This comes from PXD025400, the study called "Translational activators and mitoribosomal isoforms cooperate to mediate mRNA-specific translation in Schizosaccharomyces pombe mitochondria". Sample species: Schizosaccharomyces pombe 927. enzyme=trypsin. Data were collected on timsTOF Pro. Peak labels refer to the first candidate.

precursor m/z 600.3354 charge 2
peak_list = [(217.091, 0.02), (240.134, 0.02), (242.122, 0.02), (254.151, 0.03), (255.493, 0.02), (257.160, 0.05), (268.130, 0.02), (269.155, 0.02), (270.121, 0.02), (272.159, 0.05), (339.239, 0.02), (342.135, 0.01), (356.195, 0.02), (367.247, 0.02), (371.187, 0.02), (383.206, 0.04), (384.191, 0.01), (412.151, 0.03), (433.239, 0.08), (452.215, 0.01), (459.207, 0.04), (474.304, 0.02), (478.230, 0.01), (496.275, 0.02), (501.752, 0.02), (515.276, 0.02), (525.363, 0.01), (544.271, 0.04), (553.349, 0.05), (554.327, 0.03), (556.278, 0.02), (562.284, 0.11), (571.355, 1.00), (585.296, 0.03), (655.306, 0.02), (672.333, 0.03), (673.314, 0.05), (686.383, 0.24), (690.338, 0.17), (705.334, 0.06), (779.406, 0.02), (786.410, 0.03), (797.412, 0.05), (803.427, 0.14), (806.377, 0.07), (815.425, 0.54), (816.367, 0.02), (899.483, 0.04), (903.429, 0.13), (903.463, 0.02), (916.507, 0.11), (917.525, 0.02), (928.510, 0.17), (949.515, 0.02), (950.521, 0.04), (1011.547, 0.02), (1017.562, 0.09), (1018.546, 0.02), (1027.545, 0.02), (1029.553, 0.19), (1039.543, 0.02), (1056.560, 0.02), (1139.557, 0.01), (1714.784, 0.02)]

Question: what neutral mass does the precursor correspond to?
1198.656 Da, from (m/z − 1.00728) × 2.

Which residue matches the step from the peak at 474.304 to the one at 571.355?
The observed gap, 97.051, agrees with the residue mass of proline (P), 97.053.

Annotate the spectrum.
474.30 -> y_4 | 571.36 -> y_5 | 686.38 -> y_6 | 815.43 -> y_7 | 928.51 -> y_8 | 1029.55 -> y_9 | 515.28 -> y_9++ | 272.16 -> b_3 | 257.16 -> y_2-NH3 | 553.35 -> y_5-H2O | 554.33 -> y_5-NH3 | 797.41 -> y_7-H2O | 1011.55 -> y_9-H2O | 254.15 -> b_3-H2O | 496.28 -> b_5-H2O | 459.21 -> internal-TIED

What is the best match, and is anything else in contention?
AVTIEDPSIVR
Match confidence: confident
Lower-ranked matches: none found

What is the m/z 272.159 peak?
What appears at m/z 272.159 is b_3, namely the first 3 residues (AVT), charge 1+.